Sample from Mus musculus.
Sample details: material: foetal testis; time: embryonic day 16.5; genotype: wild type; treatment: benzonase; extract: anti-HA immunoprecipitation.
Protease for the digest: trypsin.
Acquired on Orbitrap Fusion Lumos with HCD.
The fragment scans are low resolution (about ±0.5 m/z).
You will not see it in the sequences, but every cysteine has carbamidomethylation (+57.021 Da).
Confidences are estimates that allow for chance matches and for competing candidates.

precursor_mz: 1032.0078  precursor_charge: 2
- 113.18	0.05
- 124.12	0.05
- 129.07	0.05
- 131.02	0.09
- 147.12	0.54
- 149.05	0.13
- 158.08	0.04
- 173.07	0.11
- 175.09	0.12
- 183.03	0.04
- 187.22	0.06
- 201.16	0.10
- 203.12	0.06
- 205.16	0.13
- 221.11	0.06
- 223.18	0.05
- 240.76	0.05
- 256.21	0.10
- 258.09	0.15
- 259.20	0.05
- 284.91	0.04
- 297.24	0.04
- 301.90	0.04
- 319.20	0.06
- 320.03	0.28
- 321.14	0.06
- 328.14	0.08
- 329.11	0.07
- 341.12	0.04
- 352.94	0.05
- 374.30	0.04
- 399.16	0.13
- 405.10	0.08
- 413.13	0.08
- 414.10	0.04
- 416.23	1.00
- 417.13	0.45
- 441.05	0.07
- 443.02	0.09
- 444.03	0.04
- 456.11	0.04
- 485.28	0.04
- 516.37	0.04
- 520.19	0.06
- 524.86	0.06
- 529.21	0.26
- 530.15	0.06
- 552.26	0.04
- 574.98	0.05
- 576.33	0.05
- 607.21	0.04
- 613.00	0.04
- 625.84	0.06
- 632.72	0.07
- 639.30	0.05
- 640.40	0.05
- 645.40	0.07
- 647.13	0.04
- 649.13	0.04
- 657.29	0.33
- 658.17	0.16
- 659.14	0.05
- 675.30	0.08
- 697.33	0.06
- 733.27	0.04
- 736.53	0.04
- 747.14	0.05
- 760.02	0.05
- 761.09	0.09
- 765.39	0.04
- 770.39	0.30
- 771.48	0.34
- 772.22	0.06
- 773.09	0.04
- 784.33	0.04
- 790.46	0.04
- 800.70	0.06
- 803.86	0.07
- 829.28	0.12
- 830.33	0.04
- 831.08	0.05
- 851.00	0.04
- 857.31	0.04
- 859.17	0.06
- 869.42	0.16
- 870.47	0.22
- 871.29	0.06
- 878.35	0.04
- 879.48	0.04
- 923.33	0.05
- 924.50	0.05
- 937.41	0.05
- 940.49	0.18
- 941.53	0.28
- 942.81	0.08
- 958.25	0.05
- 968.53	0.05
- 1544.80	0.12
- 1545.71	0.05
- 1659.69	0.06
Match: SIGM(+15.99)DPDDIYAVIQIPGSR
Chance of being right: 99%
Could also be: none in contention
Elemental formula: C89H143N23O31S
Theoretical neutral mass: 2062.0041 Da
Mass error: -1.5 ppm
Bonds covered: 13 of 18
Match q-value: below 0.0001
Protein's organism: Mus musculus
Peak annotations: 158.08 y1-NH3 | 173.07 a2 | 175.09 y1 | 183.03 b2-H2O | 201.16 b2 | 258.09 b3 | 319.20 y3 | 399.16 y4-NH3 | 405.10 b4 | 416.23 y4 | 520.19 b5 | 529.21 y5 | 530.15 y5 iso1 | 552.26 y10++ | 639.30 y6-H2O | 657.29 y6 | 658.17 y6 iso1 | 770.39 y7 | 829.28 b8-H2O | 830.33 b8-H2O iso1 | 869.42 y8 | 940.49 y9